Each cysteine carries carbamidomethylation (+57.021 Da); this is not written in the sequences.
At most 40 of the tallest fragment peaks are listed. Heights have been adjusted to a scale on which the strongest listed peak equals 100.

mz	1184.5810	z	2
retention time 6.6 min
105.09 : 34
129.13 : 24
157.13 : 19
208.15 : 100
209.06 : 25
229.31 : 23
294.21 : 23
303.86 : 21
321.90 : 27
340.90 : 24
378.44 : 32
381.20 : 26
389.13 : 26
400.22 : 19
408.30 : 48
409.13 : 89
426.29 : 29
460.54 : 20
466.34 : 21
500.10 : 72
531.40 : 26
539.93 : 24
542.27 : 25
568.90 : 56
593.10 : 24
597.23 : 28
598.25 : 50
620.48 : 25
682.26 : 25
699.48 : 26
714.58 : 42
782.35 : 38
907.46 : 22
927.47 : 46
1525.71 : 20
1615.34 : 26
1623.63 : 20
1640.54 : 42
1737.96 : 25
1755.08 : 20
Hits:
1) QPISCVKEEIQETQTPTHSR - probable
Mods: only the fixed ones | Molecular formula: C98H162N30O36S | Precursor error: -0.6 ppm | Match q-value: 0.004 | Observed mass: 2367.147 Da | Residues whose order the peaks leave open: Q1-S4, C5-E12, T13-T15, T17-R20
Explained peaks: 157.13: y1-H2O, 208.15: b2-H2O, 321.90: b3-NH3, 381.20: y3-H2O, 408.30: b4-H2O, 409.13: b4-NH3, 426.29: b4, 500.10: y4, 593.10: y10^2+ or b10^2+, 597.23: y5, 927.47: y8, 1525.71: b13-NH3

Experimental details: Enzyme: trypsin. Run on Orbitrap Fusion Lumos. The fragment scans are low resolution (about ±0.5 m/z).